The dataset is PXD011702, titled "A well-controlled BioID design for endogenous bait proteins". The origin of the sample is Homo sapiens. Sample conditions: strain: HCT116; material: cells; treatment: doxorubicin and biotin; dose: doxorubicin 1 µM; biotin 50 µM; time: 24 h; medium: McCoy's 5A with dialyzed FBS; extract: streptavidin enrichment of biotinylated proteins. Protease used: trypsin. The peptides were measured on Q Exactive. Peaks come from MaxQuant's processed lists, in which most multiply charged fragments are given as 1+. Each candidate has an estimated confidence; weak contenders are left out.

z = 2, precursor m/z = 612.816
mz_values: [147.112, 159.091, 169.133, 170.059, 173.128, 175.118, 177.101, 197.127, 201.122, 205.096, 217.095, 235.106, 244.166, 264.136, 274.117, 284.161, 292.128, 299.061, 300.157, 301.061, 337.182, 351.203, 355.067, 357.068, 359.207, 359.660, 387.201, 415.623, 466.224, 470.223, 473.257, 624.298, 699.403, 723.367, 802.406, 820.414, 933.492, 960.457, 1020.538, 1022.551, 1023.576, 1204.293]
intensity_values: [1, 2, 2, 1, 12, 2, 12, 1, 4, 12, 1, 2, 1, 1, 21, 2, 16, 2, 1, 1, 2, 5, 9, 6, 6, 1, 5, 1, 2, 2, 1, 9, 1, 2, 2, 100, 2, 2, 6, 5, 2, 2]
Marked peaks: y1 147.11 | internal-PV-28 169.13 | internal-SI-28 173.13 | a2 177.10 | internal-PV 197.13 | internal-SI 201.12 | b2 205.10 | internal-FS-18 217.10 | internal-FS 235.11 | a3 264.14 | b3-18 274.12 | internal-PVS 284.16 | b3 292.13 | y3 351.20 | b4-18 387.20 | y4 466.22 | internal-PVSAD 470.22 | y6 624.30 | y7 723.37 | y8-18 802.41 | y8 820.41 | y9 933.49 | y10 1020.54
First choice: GFSIPVSADGFK (almost certain)
Mods: none
Monoisotopic mass: 1223.6186 Da
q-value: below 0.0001
Measured neutral mass: 1223.617 Da
Cleavage: one end was not made by the enzyme